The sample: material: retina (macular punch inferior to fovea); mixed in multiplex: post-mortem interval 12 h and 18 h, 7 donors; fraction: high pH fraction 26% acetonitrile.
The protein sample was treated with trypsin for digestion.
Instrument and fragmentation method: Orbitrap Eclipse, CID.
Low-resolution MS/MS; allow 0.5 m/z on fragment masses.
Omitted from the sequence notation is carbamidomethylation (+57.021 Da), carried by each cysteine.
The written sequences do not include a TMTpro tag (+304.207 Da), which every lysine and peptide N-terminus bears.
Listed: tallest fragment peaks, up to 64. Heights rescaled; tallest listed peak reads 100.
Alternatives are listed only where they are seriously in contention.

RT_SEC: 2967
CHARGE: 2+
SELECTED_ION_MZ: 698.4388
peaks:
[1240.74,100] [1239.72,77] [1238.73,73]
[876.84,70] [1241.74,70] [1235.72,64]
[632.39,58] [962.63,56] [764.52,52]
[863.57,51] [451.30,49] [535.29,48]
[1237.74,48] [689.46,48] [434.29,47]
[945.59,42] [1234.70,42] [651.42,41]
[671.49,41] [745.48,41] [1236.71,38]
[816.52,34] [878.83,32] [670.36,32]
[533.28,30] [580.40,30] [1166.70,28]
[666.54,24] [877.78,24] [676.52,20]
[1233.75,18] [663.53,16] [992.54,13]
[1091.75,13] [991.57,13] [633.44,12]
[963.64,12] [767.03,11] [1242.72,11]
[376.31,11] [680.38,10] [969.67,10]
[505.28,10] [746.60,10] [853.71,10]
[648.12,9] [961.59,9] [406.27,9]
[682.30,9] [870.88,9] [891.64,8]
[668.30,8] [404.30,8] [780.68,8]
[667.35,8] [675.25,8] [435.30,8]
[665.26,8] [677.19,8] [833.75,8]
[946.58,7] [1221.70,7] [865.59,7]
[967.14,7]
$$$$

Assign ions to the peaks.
{"y1": 451.30, "y2": 580.40, "y3": 651.42, "y4": 764.52, "y5": 863.57, "y6": 962.63, "b1": 434.29, "b2": 533.28, "b3": 632.39, "b4": 745.48, "b5": 816.52, "b6": 945.59, "a1": 406.27, "a2": 505.28, "prec-H2O(2+)": 689.46, "b1+i": 435.30, "b4+i": 746.60, "b6+i": 946.58, "y6+i": 963.64}

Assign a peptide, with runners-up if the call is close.
EVVLAEK (probable, 90%)

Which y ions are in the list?
y1, y2, y3, y4, y5 and y6.

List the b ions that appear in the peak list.
b1, b2, b3, b4, b5 and b6.